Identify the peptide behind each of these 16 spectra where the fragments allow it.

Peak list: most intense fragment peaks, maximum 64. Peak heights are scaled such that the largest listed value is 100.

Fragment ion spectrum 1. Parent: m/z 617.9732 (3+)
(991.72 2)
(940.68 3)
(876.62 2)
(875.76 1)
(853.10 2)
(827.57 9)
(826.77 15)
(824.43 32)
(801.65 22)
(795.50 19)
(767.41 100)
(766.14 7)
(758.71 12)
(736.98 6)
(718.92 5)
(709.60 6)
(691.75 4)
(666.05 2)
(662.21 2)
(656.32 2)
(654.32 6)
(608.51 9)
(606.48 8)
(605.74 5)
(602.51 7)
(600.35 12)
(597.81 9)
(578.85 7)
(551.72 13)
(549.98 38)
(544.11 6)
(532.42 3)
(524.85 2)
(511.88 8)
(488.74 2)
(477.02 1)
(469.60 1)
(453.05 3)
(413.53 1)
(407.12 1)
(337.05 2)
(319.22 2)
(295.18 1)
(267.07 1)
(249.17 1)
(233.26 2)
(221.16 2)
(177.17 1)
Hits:
1. GFNPELMSATIHTPGGGR[Label:13C(6)15N(4)] | very high
Elemental formula: C73[13C]6H124N20[15N]4O25S | Calculated mass: 1850.8973 Da | Order taken from the database: G1-F2, A9-T10, I11-R18
Assigned peaks: 319.22 -> b(3), 511.88 -> y(15)^3, 524.85 -> b(10)^2, 532.42 -> y(11)^2, 549.98 -> y(16)^3, 597.81 -> y(12)^2, 654.32 -> y(13)^2, 718.92 -> y(14)^2, 758.71 -> y(15)-H2O^2 or y(15)-NH3^2, 767.41 -> y(15)^2, 824.43 -> y(16)^2, 876.62 -> b(8)

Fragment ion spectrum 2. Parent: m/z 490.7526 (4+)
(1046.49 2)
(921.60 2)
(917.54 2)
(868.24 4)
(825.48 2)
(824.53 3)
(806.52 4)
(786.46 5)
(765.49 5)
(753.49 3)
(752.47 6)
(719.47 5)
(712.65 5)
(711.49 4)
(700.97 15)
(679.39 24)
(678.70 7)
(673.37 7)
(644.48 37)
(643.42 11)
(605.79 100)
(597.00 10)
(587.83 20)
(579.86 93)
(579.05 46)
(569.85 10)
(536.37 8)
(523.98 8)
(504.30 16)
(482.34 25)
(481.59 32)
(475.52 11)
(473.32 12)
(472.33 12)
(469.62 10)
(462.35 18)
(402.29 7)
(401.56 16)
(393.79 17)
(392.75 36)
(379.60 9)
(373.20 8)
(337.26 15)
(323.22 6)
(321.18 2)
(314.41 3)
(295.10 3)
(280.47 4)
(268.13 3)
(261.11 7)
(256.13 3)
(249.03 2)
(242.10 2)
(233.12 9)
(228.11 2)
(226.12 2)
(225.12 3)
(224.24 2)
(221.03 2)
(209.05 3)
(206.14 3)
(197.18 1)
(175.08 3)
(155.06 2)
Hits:
1. SK[Label:13C(6)15N(2)]AHQLIQEDEHYFAK[Label:13C(6)15N(2)] | very high
Elemental formula: C75[13C]12H130N20[15N]4O27 | Calculated mass: 1958.9821 Da | Order taken from the database: S1-K2, H4-Q5, E11-H12, F14-A15
Assigned peaks: 155.06 -> y(1), 206.14 -> b(2)-H2O, 209.05 -> y(2)-NH3, 224.24 -> b(2), 295.10 -> b(3), 337.26 -> b(6)^2 or y(5)^2, 373.20 -> y(3), 401.56 -> y(6)^2, 523.98 -> y(8)^2, 536.37 -> y(4), 579.05 -> b(14)^3 or y(9)-H2O^2, 579.86 -> b(10)^2 or y(14)^3, 587.83 -> y(9)^2, 644.48 -> y(10)^2 or b(11)^2, 700.97 -> y(11)^2, 786.46 -> b(7), 917.54 -> y(7), 1046.49 -> y(8)

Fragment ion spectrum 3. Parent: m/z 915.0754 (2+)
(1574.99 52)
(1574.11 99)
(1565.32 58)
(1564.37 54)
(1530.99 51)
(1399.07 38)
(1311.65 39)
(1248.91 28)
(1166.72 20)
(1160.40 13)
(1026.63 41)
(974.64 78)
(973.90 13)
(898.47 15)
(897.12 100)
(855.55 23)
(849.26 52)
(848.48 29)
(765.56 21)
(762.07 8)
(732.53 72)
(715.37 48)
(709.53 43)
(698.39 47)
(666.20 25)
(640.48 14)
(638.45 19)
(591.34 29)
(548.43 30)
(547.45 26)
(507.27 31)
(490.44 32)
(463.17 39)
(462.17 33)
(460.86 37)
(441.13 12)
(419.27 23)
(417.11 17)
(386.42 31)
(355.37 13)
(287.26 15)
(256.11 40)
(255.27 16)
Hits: unknown

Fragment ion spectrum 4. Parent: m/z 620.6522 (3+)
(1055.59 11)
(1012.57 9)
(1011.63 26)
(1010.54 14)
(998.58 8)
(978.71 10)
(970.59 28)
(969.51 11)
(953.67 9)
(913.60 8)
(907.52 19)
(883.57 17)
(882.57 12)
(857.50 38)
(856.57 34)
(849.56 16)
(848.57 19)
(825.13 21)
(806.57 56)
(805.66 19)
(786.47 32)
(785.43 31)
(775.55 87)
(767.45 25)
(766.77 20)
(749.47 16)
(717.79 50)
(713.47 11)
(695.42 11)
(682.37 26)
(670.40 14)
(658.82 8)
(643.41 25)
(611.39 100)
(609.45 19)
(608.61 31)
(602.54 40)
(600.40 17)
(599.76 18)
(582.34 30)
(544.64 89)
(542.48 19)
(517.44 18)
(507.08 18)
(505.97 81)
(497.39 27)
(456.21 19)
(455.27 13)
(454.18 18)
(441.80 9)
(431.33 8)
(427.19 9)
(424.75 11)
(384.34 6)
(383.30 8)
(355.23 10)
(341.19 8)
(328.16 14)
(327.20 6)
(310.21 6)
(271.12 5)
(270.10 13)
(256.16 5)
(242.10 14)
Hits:
1. IPHQDYQATYVLFEK[Label:13C(6)15N(2)] | very high
Elemental formula: C81[13C]6H126N18[15N]2O25 | Calculated mass: 1858.9345 Da | Order taken from the database: I1-Q7, F13-K15
Assigned peaks: 431.33 -> y(3), 441.80 -> b(7)^2, 454.18 -> y(7)^2, 600.40 -> b(10)-H2O^2, 643.41 -> y(5), 658.82 -> b(11)^2, 806.57 -> y(6), 882.57 -> b(7), 907.52 -> y(7), 953.67 -> b(8), 978.71 -> y(8)

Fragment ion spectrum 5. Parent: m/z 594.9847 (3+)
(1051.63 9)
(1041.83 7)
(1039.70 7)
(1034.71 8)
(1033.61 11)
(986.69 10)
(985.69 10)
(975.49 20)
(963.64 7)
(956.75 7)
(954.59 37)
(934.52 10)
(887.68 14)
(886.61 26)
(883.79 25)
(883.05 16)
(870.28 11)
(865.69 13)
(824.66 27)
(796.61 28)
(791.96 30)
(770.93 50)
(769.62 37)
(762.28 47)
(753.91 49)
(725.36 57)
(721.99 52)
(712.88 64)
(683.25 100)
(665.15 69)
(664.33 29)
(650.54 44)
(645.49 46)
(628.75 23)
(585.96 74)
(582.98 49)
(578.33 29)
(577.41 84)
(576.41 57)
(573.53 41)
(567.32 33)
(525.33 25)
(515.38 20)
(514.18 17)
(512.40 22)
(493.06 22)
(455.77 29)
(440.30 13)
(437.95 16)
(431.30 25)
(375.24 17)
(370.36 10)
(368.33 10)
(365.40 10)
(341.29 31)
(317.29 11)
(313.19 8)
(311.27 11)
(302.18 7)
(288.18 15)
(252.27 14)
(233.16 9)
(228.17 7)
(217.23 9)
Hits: unassigned

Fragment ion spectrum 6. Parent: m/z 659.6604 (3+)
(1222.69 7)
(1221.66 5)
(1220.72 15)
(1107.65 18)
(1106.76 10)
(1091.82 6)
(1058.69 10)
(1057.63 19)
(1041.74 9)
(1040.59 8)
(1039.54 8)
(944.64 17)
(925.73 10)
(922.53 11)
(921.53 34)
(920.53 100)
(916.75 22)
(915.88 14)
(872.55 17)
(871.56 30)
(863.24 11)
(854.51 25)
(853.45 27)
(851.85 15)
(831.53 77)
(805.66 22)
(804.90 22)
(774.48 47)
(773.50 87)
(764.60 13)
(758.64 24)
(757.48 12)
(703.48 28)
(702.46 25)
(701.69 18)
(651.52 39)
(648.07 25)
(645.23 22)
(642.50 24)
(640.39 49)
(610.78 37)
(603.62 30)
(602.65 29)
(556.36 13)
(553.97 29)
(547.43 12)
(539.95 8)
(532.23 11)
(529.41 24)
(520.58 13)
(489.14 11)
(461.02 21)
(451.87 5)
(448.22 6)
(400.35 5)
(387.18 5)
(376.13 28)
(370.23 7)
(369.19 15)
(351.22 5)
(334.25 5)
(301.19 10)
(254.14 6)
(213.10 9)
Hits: not identified

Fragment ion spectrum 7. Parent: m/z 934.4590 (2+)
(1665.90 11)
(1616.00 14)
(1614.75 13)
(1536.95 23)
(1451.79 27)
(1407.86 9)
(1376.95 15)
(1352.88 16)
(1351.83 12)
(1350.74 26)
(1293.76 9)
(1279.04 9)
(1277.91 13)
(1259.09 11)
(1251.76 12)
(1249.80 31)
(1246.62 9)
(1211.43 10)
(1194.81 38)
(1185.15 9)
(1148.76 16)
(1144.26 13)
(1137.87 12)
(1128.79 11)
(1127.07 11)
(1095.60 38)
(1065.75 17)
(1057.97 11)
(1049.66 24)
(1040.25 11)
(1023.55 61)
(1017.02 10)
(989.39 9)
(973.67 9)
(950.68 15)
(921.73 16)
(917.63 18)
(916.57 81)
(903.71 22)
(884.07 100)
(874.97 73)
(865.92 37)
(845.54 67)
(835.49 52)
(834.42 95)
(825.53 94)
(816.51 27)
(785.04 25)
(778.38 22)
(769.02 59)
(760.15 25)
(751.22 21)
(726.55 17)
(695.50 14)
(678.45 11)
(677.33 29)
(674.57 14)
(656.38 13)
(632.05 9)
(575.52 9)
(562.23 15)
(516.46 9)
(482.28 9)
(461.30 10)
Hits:
1. INELFGEDVFENYIR[Label:13C(6)15N(4)] | low
Assigned peaks: 461.30 -> y(3), 575.52 -> y(4), 656.38 -> b(6)-H2O, 674.57 -> b(6), 834.42 -> y(6)-NH3, 835.49 -> y(6)-NH3 iso1, 950.68 -> y(7), 1065.75 -> y(8), 1194.81 -> y(9), 1251.76 -> y(10), 1293.76 -> b(11), 1665.90 -> b(14)-H2O

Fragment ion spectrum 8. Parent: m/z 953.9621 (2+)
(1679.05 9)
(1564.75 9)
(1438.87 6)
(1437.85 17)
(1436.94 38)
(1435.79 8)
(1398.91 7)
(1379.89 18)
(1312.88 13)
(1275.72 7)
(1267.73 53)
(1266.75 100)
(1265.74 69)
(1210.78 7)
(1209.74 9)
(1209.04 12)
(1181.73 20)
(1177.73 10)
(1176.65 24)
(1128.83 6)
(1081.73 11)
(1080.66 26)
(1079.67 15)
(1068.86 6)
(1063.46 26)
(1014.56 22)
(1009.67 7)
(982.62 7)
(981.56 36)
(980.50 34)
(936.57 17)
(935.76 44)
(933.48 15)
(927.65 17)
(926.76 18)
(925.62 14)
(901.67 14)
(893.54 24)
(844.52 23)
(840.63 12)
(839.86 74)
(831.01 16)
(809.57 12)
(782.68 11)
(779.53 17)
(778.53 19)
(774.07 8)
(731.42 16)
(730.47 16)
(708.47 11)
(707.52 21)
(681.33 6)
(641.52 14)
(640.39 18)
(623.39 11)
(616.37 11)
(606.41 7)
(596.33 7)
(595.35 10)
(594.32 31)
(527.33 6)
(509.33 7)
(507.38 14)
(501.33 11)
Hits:
1. DNPAAYVLLGYNDTTNR[Label:13C(6)15N(4)] | very high
Elemental formula: C76[13C]6H125N19[15N]4O29 | Calculated mass: 1905.9096 Da | Order taken from the database: D1-N2, P3-Y6, L9-G10, T14-R17
Assigned peaks: 501.33 -> y(4), 616.37 -> y(5), 730.47 -> y(6), 839.86 -> y(15)^2, 844.52 -> b(8), 893.54 -> y(7), 933.48 -> y(8)-NH3, 1014.56 -> b(10), 1063.46 -> y(9), 1176.65 -> y(10), 1275.72 -> y(11)

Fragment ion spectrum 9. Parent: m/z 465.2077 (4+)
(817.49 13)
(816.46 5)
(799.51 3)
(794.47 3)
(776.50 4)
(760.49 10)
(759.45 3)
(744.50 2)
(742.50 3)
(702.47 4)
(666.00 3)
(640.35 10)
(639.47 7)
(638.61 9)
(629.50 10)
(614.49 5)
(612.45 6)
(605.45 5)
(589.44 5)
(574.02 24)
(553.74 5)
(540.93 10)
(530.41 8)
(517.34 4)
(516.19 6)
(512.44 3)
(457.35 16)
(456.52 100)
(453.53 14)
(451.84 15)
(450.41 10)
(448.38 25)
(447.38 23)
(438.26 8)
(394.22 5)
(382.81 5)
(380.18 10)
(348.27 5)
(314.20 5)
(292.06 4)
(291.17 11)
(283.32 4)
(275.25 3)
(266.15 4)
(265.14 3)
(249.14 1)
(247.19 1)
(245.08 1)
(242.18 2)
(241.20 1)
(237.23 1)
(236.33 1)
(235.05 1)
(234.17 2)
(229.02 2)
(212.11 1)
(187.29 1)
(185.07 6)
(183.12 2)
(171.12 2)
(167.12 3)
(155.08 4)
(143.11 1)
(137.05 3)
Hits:
1. DHQSDESIHPNDDVNK[Label:13C(6)15N(2)] | high
Elemental formula: C68[13C]6H112N22[15N]2O32 | Calculated mass: 1856.8016 Da | Order taken from the database: D1-D5, E6-S7, H9-N15
Assigned peaks: 155.08 -> y(1), 456.52 -> b(8)^2, 530.41 -> y(9)^2, 574.02 -> y(10)^2 or b(10)^2, 629.50 -> y(11)-H2O^2, 638.61 -> y(11)^2

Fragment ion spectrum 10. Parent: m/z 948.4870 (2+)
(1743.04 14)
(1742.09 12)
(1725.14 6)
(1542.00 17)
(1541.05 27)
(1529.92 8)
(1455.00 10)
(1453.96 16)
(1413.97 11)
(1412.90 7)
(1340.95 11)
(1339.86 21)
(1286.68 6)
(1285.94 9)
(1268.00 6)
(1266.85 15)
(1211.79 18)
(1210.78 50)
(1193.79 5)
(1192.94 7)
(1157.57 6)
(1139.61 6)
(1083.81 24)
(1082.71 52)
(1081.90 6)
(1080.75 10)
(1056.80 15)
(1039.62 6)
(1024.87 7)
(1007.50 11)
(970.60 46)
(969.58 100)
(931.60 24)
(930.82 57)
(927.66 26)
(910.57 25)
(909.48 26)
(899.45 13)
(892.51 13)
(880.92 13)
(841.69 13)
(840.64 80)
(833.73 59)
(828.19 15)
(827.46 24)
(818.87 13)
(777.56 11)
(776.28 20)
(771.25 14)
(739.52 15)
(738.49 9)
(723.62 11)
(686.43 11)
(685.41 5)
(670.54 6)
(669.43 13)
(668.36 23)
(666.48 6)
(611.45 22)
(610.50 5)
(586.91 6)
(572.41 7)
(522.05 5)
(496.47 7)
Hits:
1. EIISNEQIETQDELVK[Label:13C(6)15N(2)] | very high
Elemental formula: C74[13C]6H134N18[15N]2O32 | Calculated mass: 1894.9615 Da | Order taken from the database: E1-I2, L14-V15
Assigned peaks: 496.47 -> y(4), 611.45 -> y(5), 668.36 -> b(6)-H2O, 686.43 -> b(6), 739.52 -> y(6), 771.25 -> y(13)^2, 827.46 -> y(14)^2, 840.64 -> y(7), 841.69 -> y(7) iso1, 909.48 -> b(8)-H2O, 927.66 -> b(8), 969.58 -> y(8), 970.60 -> y(8) iso1, 1039.62 -> b(9)-NH3, 1056.80 -> b(9), 1082.71 -> y(9), 1083.81 -> y(9) iso1, 1139.61 -> b(10)-H2O, 1157.57 -> b(10), 1192.94 -> y(10)-H2O, 1210.78 -> y(10), 1211.79 -> y(10) iso1, 1285.94 -> b(11), 1339.86 -> y(11), 1340.95 -> y(11) iso1, 1453.96 -> y(12), 1455.00 -> y(12) iso1, 1529.92 -> b(13), 1541.05 -> y(13), 1542.00 -> y(13) iso1, 1725.14 -> b(15)-NH3, 1742.09 -> b(15), 1743.04 -> b(15) iso1

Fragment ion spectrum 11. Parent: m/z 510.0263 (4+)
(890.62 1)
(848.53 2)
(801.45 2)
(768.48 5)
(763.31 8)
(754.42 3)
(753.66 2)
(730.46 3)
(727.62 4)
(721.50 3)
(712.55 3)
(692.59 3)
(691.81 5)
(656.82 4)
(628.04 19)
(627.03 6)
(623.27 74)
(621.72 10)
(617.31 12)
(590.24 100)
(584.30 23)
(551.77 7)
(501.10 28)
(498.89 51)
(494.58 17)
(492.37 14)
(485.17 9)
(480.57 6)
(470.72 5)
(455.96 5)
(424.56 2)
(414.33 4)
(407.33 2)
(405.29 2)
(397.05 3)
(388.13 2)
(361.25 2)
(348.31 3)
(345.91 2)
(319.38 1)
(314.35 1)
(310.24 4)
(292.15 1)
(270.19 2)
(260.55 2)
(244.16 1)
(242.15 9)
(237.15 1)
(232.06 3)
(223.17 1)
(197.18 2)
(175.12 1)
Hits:
1. [Carbamidomethyl]-LVDKAAQSNLIHSNKADR | moderate
Assigned peaks: 242.15 -> a(2), 270.19 -> b(2), 414.33 -> y(7)^2, 470.72 -> y(8)^2, 485.17 -> a(4) or y(13)^3, 584.30 -> b(5) or y(10)^2, 590.24 -> y(16)^3, 621.72 -> b(17)^3, 623.27 -> y(17)^3, 628.04 -> y(11)^2, 691.81 -> y(12)^2, 727.62 -> y(13)^2, 763.31 -> y(14)^2

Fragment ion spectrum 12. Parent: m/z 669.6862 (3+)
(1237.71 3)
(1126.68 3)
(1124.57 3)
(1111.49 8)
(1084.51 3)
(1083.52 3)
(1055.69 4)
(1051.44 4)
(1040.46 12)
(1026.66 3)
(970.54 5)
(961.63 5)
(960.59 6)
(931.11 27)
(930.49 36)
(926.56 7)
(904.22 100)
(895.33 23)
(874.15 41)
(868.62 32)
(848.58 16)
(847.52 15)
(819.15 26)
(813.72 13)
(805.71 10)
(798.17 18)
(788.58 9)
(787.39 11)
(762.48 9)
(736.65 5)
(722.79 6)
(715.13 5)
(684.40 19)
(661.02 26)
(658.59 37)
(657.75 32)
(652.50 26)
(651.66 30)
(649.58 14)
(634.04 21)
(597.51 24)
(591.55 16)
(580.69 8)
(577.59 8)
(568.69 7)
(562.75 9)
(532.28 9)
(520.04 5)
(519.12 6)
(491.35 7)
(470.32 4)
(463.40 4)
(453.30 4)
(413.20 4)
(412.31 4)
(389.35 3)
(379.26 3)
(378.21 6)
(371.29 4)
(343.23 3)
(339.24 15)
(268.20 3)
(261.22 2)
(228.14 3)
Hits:
1. AEAVDLK[Label:13C(6)15N(2)]VENC[Carbamidomethyl]K[Label:13C(6)15N(2)]PYIIE | very low
Assigned peaks: 261.22 -> y(2), 343.23 -> a(4), 371.29 -> b(4), 819.15 -> y(13)^2, 868.62 -> y(14)^2, 874.15 -> b(15)^2, 895.33 -> y(15)-H2O^2 or y(15)-NH3^2, 904.22 -> y(15)^2, 930.49 -> y(7), 1237.71 -> b(11)

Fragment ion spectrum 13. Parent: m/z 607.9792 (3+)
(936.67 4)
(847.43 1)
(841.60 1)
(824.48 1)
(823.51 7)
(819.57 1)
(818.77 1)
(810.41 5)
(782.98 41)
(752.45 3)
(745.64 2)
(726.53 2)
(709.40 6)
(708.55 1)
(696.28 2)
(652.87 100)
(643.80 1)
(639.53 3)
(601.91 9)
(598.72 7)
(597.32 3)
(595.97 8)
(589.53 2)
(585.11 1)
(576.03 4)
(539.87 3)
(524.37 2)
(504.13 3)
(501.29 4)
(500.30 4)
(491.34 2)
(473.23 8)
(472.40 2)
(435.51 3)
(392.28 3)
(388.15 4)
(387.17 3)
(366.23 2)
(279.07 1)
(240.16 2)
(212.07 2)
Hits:
1. QEFIPAER[Label:13C(6)15N(4)]DEALVER[Label:13C(6)15N(4)] | very high
Elemental formula: C66[13C]12H124N14[15N]8O27 | Calculated mass: 1820.9172 Da | Order taken from the database: Q1-E2, F3-I4, P5-E7, R8-R15
Assigned peaks: 240.16 -> b(2)-H2O, 387.17 -> b(3)-H2O, 388.15 -> b(3)-NH3, 500.30 -> b(4)-H2O, 504.13 -> y(8)^2, 539.87 -> b(9)-H2O^2, 601.91 -> prec-H2O^3, 652.87 -> y(11)^2, 782.98 -> y(13)^2, 810.41 -> b(14)-H2O^2, 823.51 -> y(7)-H2O, 824.48 -> y(7)-H2O iso1

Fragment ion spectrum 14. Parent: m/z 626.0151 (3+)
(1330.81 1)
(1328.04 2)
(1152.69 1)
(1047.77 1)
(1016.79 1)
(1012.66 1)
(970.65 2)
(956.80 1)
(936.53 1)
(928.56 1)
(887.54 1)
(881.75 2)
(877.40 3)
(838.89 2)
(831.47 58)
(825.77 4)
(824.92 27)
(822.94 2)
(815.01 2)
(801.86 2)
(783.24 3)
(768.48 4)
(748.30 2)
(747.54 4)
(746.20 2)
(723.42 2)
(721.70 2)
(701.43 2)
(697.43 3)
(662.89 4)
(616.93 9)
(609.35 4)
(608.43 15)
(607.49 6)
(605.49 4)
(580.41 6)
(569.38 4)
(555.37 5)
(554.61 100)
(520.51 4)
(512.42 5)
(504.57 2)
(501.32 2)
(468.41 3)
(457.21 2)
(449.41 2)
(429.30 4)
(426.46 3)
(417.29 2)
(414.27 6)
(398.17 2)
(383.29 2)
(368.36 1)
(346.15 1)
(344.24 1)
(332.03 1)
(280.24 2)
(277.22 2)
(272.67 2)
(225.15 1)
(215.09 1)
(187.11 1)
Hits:
1. DVPAYDLGATLIEHIIK[Label:13C(6)15N(2)] | moderate
Assigned peaks: 554.61 -> y(15)^3, 608.43 -> y(11)^2, 747.54 -> y(13)^2, 783.24 -> y(14)^2, 831.47 -> y(15)^2 or b(8), 1330.81 -> y(12)

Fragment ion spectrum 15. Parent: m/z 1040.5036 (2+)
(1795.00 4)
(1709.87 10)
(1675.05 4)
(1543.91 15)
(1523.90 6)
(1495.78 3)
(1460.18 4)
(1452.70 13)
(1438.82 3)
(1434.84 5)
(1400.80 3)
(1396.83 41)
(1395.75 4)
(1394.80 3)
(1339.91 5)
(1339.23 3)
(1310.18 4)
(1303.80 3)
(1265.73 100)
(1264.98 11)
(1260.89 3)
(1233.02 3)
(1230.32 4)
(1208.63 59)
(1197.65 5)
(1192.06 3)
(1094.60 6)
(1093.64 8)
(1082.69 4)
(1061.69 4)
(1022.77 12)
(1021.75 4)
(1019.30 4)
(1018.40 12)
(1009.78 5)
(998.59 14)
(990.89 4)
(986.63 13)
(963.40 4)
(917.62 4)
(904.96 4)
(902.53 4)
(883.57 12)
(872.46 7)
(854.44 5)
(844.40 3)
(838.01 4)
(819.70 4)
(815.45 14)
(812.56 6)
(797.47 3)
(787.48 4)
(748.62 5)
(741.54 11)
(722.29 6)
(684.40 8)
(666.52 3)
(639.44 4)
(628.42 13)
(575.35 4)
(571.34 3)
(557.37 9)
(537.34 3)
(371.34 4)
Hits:
1. LYEMFMGPLDAAIAWSEK[Label:13C(6)15N(2)] | very high
Elemental formula: C90[13C]6H142N18[15N]2O27S2 | Calculated mass: 2078.9937 Da | Order taken from the database: L1-Y2, P8-L9, S16-K18
Assigned peaks: 371.34 -> y(3), 537.34 -> b(4), 557.37 -> y(4), 628.42 -> y(5), 666.52 -> b(5)-H2O, 684.40 -> b(5), 741.54 -> y(6), 787.48 -> a(6), 797.47 -> b(6)-H2O, 812.56 -> y(7), 815.45 -> b(6), 838.01 -> y(15)^2, 844.40 -> a(7), 854.44 -> b(7)-H2O, 872.46 -> b(7), 883.57 -> y(8), 902.53 -> y(16)^2, 998.59 -> y(9), 1082.69 -> b(9), 1093.64 -> y(10)-H2O, 1197.65 -> b(10), 1208.63 -> y(11), 1265.73 -> y(12), 1396.83 -> y(13), 1434.84 -> b(13)-H2O, 1452.70 -> b(13), 1495.78 -> a(14), 1523.90 -> b(14), 1543.91 -> y(14), 1675.05 -> y(15), 1709.87 -> b(15)

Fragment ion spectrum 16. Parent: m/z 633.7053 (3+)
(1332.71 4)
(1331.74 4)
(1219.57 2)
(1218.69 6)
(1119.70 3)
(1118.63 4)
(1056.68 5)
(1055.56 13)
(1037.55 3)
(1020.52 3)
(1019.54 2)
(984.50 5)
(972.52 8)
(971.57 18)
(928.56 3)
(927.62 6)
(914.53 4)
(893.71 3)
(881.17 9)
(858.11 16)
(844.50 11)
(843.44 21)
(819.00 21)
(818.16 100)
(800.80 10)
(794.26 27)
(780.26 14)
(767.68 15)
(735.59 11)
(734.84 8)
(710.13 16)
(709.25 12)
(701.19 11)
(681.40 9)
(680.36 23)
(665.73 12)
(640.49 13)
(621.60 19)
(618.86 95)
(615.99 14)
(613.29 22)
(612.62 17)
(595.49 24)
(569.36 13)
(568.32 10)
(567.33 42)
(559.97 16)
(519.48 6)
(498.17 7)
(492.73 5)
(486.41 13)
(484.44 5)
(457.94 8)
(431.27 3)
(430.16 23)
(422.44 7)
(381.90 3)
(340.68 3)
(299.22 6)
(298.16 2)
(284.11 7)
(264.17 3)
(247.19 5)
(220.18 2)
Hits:
1. LAQGEAPIK[Label:13C(6)15N(2)]ETLAASLIR[Label:13C(6)15N(4)] | very high
Elemental formula: C71[13C]12H145N17[15N]6O26 | Calculated mass: 1898.0956 Da | Order taken from the database: A2-Q3, G4-E5, A6-I8, K9-L12, S15-L16, I17-R18
Assigned peaks: 298.16 -> y(2), 498.17 -> y(4), 569.36 -> y(5), 621.60 -> b(12)-H2O^2, 640.49 -> y(6), 665.73 -> y(12)^2 or b(13)^2, 701.19 -> y(13)^2, 780.26 -> b(8), 794.26 -> y(15)^2, 858.11 -> y(16)^2 or b(17)^2, 893.71 -> y(17)^2

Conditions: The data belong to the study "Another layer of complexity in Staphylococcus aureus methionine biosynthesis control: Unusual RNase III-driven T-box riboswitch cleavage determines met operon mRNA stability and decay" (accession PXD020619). The sample analysed here came from Staphylococcus aureus subsp. aureus str. Newman. Digestion was done with trypsin. Expect fragment mass errors of up to 0.5 m/z.